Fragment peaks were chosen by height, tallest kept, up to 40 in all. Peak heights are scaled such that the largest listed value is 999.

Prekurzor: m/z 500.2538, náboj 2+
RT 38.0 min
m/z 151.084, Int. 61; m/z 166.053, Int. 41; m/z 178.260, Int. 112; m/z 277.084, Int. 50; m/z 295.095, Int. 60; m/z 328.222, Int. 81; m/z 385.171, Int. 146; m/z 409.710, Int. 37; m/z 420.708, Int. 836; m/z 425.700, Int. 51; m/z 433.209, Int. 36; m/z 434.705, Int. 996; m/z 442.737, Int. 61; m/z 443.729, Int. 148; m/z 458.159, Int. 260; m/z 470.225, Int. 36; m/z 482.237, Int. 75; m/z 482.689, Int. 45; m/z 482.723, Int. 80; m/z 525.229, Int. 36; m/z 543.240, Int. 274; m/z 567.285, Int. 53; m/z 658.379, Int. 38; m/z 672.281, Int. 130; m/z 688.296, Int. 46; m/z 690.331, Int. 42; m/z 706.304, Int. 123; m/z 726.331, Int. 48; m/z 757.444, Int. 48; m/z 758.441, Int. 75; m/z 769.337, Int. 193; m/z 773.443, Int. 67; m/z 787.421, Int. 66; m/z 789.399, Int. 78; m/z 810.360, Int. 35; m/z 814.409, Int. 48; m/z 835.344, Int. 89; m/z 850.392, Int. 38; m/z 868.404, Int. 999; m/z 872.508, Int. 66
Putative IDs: {"DPEKSDPVI": "90%", "DPEKDPSVL": "5%"}
More than one sequence is compatible with the scan.
Mods: none | Molecular formula: C43H70N10O17 | Monoisotopic mass: 998.4920 Da | Precursor mass error: +1.0 ppm | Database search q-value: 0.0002 | Protein: Box C/D snoRNA protein 1 (ZNHIT6, Q9NWK9) | Protein positions: 379-387 | Species: Homo sapiens
Annotated peaks (best match): 328.22 -> y3, 385.17 -> b7^2, 425.70 -> b8-18^2, 434.71 -> b8^2, 442.74 -> y8^2, 470.23 -> b4, 658.38 -> y6, 672.28 -> b6, 769.34 -> b7, 787.42 -> y7, 850.39 -> b8-18, 868.40 -> b8

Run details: Sample origin: Homo sapiens. Recorded for this sample: material: brain tumor tissue; clinical group: medulloblastoma; extract: HLA class I immunoprecipitation (W6/32). Digestion: none; peptides measured without protease treatment. Instrument: Orbitrap Fusion Lumos; fragmentation: CID.